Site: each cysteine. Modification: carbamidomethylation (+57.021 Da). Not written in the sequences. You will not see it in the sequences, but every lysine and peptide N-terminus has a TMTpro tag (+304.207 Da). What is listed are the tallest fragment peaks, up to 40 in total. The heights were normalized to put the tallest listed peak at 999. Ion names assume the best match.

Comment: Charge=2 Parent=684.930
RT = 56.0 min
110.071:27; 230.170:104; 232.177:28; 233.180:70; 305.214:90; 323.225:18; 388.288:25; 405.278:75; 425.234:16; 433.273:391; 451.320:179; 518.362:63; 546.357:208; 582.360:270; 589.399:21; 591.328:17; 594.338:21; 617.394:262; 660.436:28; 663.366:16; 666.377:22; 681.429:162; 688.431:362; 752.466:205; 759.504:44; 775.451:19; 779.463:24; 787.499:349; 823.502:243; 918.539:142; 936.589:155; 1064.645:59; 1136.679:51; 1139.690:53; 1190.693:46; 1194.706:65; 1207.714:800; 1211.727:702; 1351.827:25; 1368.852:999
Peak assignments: 451.320 -> y1 | 582.360 -> y2 | 681.429 -> y3 | 752.466 -> y4 | 823.502 -> y5 | 936.589 -> y6 | 433.273 -> b1 | 546.357 -> b2 | 617.394 -> b3 | 688.431 -> b4 | 787.499 -> b5 | 918.539 -> b6 | 405.278 -> a1 | 518.362 -> a2 | 589.399 -> a3 | 660.436 -> a4 | 759.504 -> a5 | 1368.852 -> precursor | 305.214 -> cleaved tag
Leading candidate: QIAAVMK [99%]
Mods: only the fixed ones; Formula: C49[13C]14H111N11[15N]4O15S; Backbone bonds with an ion: 6 of 6; Protein match: Aspartate aminotransferase, cytoplasmic (Got1, P13221); Species: Rattus norvegicus; Precursor neutral mass: 1367.845 Da

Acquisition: Species sampled: Rattus norvegicus. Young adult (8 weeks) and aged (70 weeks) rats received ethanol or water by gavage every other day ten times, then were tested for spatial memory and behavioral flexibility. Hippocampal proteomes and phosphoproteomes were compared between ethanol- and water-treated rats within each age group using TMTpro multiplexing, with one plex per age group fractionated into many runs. Sample details: material: hippocampus; time: aged (70 weeks old at start); tmt mix: ethanol gavage and water gavage rats; fraction: 14. The proteins had been digested by trypsin. Run on Q Exactive HF.